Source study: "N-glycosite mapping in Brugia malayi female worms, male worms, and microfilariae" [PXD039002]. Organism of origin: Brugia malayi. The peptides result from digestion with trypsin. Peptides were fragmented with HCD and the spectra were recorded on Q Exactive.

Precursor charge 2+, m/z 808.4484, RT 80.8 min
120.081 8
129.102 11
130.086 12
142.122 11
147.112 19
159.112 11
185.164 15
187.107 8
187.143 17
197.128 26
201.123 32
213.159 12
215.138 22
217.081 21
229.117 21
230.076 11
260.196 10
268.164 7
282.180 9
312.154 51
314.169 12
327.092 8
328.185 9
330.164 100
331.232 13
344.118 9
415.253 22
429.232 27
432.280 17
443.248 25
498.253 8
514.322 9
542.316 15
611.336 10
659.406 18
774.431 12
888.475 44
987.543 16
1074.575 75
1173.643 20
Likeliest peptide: ITDLVSVNN[Deamidated]NLTAIK
Conf.: good
Calculated mass: 1614.8829 Da
Precursor error: -0.4 ppm
Neutral mass: 1614.882 Da
Order taken from the database: I1-T2, N10-L11
Fragment assignments: 147.112 [y1], 260.196 [y2], 331.232 [y3], 432.280 [y4], 659.406 [y6], 774.431 [y7], 888.475 [y8], 987.543 [y9], 1074.575 [y10], 1173.643 [y11], 215.138 [b2], 330.164 [b3], 443.248 [b4], 542.316 [b5], 129.102 [y1-H2O], 130.086 [y1-NH3], 415.253 [y4-NH3], 197.128 [b2-H2O], 312.154 [b3-H2O], 611.336 [b6-H2O], 187.143 [a2], 514.322 [a5], 159.112 [internal VS-CO], 185.164 [internal LV-CO], 187.107 [internal VS], 201.123 [internal DL-CO], 213.159 [internal LV], 217.081 [internal TD], 229.117 [internal DL], 230.076 [internal NN[Deamidated]], 328.185 [internal DLV], 344.118 [internal NN[Deamidated]N], 429.232 [internal TDLV]